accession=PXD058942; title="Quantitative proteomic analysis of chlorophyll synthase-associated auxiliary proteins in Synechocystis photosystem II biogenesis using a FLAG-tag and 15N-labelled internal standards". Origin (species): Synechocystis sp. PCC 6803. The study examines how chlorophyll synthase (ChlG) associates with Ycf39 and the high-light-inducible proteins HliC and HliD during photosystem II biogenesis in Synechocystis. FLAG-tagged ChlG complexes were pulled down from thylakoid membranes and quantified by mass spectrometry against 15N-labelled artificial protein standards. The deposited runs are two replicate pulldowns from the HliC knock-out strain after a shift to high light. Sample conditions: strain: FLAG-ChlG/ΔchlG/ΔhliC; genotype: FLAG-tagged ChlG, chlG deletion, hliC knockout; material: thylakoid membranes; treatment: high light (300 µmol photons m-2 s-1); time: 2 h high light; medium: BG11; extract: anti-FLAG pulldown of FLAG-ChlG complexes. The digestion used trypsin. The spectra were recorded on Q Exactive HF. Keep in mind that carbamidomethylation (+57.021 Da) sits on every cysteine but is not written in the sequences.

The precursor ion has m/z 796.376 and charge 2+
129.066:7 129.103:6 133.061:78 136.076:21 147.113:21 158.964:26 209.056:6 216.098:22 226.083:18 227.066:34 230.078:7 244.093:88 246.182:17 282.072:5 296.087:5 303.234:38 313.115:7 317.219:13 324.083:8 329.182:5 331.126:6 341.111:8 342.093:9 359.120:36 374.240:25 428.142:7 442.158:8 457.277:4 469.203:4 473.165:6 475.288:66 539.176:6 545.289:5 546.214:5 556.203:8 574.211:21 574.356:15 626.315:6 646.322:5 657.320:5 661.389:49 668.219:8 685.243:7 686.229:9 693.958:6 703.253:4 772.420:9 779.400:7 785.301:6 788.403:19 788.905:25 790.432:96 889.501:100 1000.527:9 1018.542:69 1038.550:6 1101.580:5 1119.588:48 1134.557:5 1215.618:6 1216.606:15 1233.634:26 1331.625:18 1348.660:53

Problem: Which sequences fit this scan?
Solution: DQDNTEVESVTGAVK [0.99]

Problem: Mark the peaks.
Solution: 889.501 -> y9; 790.432 -> y8; 244.093 -> b2; 1018.542 -> y10; 475.288 -> y5; 1348.660 -> y13; 661.389 -> y7; 1119.588 -> y11; 359.120 -> b3; 227.066 -> b2-NH3; 1233.634 -> y12; 374.240 -> y4; 216.098 -> a2; 147.113 -> y1; 574.211 -> b5; 1331.625 -> y13-NH3; 226.083 -> b2-H2O; 246.182 -> y2; 574.356 -> y6; 1216.606 -> y12-NH3; 317.219 -> y3; 686.229 -> b6-NH3; 772.420 -> y8-H2O; 342.093 -> b3-NH3; 1000.527 -> y10-H2O; 341.111 -> b3-H2O; 556.203 -> b5-H2O; 685.243 -> b6-H2O; 230.078 -> internal-DN; 129.066 -> internal-GA; 1215.618 -> y12-H2O; 785.301 -> b7-NH3; 473.165 -> b4; 331.126 -> a3; 129.103 -> y1-H2O; 1101.580 -> y11-H2O; 329.182 -> internal-VTGA; 546.214 -> a5; 457.277 -> y5-H2O; 703.253 -> b6

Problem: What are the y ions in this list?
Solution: y1, y2, y3, y4, y5, y6, y7, y8, y9, y10, y11, y12 and y13.

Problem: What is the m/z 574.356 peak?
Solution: m/z 574.356 is due to y6, that is, the last 6 residues (VTGAVK), charge 1+.